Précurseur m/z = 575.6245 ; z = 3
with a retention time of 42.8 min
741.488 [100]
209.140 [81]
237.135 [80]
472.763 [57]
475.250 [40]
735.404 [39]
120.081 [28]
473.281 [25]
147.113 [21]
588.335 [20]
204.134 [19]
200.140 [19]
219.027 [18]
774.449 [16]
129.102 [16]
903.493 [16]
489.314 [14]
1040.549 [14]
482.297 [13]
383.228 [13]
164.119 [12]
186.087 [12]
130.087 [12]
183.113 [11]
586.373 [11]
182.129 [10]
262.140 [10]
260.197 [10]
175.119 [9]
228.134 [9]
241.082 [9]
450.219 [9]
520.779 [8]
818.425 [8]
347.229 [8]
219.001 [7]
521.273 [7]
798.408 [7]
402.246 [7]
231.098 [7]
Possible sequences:
1) EEANIQHESTLANLR, confident
Chemical formula: C71H117N23O27 | Calculated mass: 1723.8489 Da | Precursor mass error: +1.6 ppm | Precursor neutral mass: 1723.852 Da | Cleavage: one end was not made by the enzyme
Peak assignments: y1 at 175.119 | y3 at 402.246 | y4 at 473.281 | y5 at 586.373 | y7 at 774.449 | y8 at 903.493 | y9 at 1040.549 | y9++ at 520.779 | y14++ at 798.408 | b2-H2O at 241.082 | a2 at 231.098

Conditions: Sampled organism(s): Drosophila melanogaster. Sample details: material: flight muscle. Proteins were proteolysed with trypsin. Spectra were acquired by HCD fragmentation; the instrument was Q Exactive HF.